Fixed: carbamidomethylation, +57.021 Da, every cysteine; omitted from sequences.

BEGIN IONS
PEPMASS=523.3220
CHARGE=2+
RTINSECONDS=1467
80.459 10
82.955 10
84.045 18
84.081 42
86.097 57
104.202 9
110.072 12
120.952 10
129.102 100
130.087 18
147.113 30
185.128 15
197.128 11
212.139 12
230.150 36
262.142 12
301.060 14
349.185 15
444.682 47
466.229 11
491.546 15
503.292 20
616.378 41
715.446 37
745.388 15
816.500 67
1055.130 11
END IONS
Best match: TKTVIVSAAR
Confidence in the match: strong
Mods: none | Chemical formula: C45H84N14O14 | Calculated mass: 1044.6291 Da | Mass error: +0.3 ppm | Share of listed intensity explained: 45% | Bonds covered: 4 of 9 | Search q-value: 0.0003 | Organism: Bacillus atrophaeus
Interpreted peaks:
* 816.50 = y8
* 86.10 = immonium L/I
* 84.08 = immonium K-NH3
* 616.38 = y6
* 715.45 = y7
* 230.15 = b2
* 503.29 = y5
* 212.14 = b2-H2O

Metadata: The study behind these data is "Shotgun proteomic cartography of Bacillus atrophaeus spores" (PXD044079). Species of origin: Bacillus atrophaeus ATCC 9372. Experimental condition: strain: ATCC 9372; material: spores; extract: SDS-PAGE single band, trypsin digest. The peptides come from proteins digested with trypsin. Run on Q Exactive HF.